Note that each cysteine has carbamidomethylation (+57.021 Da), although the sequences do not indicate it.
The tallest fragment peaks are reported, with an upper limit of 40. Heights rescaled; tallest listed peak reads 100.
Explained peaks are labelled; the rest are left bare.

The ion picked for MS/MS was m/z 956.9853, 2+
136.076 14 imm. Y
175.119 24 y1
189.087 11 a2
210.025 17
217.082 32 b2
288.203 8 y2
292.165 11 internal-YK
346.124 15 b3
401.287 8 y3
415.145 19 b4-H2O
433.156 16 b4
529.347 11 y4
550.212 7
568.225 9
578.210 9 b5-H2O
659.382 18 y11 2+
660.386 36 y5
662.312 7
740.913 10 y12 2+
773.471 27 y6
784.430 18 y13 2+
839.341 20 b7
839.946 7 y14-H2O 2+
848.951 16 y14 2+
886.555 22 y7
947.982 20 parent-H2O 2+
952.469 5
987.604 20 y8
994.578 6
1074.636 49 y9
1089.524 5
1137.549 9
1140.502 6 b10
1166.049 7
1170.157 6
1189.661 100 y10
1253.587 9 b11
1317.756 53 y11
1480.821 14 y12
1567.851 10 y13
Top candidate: SEESYKDSTLIMQLLR (99%)
Theoretical neutral mass: 1911.9612 Da; Share of listed intensity explained: 89%; Backbone bonds with an ion: 14 of 15

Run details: Material from Homo sapiens was analysed. The sample: material: lung tissue; clinical group: adjacent non-malignant lung tissue; method: nanoLC-MS/MS, Q Exactive Plus, data-dependent, label-free. Fragmentation type: HCD.